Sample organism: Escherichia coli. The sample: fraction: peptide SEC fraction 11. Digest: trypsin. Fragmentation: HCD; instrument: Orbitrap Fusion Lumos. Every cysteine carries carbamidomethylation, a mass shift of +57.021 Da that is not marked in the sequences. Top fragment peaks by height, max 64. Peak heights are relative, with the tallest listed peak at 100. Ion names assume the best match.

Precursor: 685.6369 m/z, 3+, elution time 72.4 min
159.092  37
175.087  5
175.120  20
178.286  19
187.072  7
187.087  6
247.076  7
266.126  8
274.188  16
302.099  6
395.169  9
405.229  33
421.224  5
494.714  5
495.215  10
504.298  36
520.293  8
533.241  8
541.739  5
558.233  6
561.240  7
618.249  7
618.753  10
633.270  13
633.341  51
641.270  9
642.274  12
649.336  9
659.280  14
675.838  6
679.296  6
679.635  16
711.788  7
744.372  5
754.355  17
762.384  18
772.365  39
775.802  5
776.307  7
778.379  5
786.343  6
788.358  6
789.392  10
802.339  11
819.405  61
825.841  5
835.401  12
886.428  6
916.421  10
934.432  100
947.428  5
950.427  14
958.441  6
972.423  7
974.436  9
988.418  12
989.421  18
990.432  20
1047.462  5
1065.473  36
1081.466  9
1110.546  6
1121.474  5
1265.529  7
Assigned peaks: 175.120 y1 +R, 274.188 y2 +V, 405.229 y3 +M, 504.298 y4 +V, 633.341 y5 +E, 762.384 y6 +E, 819.405 y7 +G, 934.432 y8 +D, 1081.466 y9 +M[+15.9949], 642.274 y10++ +W[+15.9949], 266.126 b3 +AGH, 395.169 b4 +E, 558.233 b5 +Y, 659.280 b6 +T, 772.365 b7 +L, 974.436 b8 +W[+15.9949], 1121.474 b9 +M[+15.9949], 561.240 b9++, 618.753 b10++ +D, 711.788 b12++ +GE, 776.307 b13++ +E, 825.841 b14++ +V, 744.372 y6-H2O, 916.421 y8-H2O, 1265.529 y10-H2O, 633.270 y10-H2O++, 641.270 b6-H2O, 754.355 b7-H2O, 679.635 precursor-H2O+++, 187.072 internal GE, 302.099 internal DGE, 159.092 imm(W)
Putative IDs:
- AGHEYTLW[+15.9949]M[+15.9949]DGEEVMVR - 0.99
Mods: oxidation on W8 and oxidation on M9 | Molecular formula: C88H131N23O30S2 | Theoretical neutral mass: 2053.8874 Da | Mass error: +0.7 ppm | Intensity explained: 67% | Bond coverage: 14 of 16 | Source protein: UPF0231 protein YacL (yacL, P0A8E6) | Precursor neutral mass: 2053.889 Da